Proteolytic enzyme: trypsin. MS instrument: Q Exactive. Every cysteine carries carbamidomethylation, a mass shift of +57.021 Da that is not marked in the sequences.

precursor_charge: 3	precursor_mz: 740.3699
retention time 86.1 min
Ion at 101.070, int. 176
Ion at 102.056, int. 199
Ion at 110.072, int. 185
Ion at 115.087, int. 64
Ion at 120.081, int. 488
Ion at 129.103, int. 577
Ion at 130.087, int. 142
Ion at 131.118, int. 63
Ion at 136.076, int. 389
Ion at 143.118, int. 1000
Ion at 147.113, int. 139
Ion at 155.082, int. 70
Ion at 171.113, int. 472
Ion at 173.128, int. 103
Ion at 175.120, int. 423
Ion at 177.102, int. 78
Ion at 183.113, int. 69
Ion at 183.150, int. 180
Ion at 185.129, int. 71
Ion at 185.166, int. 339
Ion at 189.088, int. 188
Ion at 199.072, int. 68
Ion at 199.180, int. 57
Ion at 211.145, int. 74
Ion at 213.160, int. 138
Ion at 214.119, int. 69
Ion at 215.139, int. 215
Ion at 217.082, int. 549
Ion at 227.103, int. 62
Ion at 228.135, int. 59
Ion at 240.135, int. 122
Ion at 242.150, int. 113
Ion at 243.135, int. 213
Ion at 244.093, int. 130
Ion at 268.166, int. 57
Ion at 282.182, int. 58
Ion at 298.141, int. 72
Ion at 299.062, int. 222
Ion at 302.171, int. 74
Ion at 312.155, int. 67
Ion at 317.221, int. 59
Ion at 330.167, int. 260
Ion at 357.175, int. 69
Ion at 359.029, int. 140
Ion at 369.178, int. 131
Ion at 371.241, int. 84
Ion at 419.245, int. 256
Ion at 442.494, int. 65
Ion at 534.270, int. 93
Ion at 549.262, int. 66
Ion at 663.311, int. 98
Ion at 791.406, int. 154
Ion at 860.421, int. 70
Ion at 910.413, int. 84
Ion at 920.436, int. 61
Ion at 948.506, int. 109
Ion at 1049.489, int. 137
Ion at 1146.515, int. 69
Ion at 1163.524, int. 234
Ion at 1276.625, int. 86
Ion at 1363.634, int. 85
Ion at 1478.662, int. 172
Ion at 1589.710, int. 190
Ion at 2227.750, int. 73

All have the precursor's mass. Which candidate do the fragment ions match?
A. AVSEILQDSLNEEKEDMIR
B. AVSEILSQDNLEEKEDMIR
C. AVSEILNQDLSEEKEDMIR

The answer is AVSEILQDSLNEEKEDMIR, option A.

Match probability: 0.99
Interpreted peaks:
101.07: imm Q
102.06: imm E
143.12: a2
171.11: b2
175.12: y1
240.14: b3-18
312.16: internal-SEI-18
330.17: internal-SEI
357.18: internal-LQD
369.18: b4-18
419.25: y3
534.27: y4
663.31: y5
791.41: y6
860.42: y14^2
920.44: y7
1049.49: y8
1146.52: y9-17
1163.52: y9
1276.63: y10
1363.63: y11
1478.66: y12
1589.71: y13-17